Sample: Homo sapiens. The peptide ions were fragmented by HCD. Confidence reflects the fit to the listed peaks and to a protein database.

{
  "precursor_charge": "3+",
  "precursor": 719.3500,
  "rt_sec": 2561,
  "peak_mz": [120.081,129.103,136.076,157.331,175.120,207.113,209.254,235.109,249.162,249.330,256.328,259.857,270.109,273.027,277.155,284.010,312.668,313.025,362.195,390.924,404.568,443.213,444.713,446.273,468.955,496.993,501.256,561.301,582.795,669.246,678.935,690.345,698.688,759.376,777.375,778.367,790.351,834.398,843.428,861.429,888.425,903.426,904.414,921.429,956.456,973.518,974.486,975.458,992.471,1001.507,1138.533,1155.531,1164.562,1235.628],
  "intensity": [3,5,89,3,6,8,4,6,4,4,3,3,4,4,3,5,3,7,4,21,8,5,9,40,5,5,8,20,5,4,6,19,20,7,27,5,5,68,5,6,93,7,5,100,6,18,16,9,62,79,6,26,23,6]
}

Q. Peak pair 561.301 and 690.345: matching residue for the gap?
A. The residue mass of glutamate (E) is 129.043, which matches the gap of 129.044.

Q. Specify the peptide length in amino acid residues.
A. Residue count: 20.

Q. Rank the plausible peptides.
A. VRFSPDGELYASGSEDGTLR 0.99

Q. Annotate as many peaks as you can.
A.
120.081: F immonium
136.076: Y immonium
175.120: y1
207.113: internal-FS-CO
235.109: internal-FS
249.162: internal-LY-CO
270.109: internal-PDG
277.155: internal-LY
444.713: b8++
446.273: y4
501.256: b9++
561.301: y5
582.795: b10++
690.345: y6
759.376: b7
777.375: y7
834.398: y8
888.425: b8
903.426: y9-H2O
904.414: y9-NH3
921.429: y9
973.518: a9
992.471: y10
1001.507: b9
1155.531: y11
1164.562: b10

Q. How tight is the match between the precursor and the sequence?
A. With a calculated m/z of 719.3467, the error comes to +4.6 ppm.

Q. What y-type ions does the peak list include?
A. y1, y4, y5, y6, y7, y8, y9, y10 and y11.

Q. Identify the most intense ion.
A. At m/z 921.429 the ion is y9, which denotes the last 9 residues (SGSEDGTLR), charge 1+.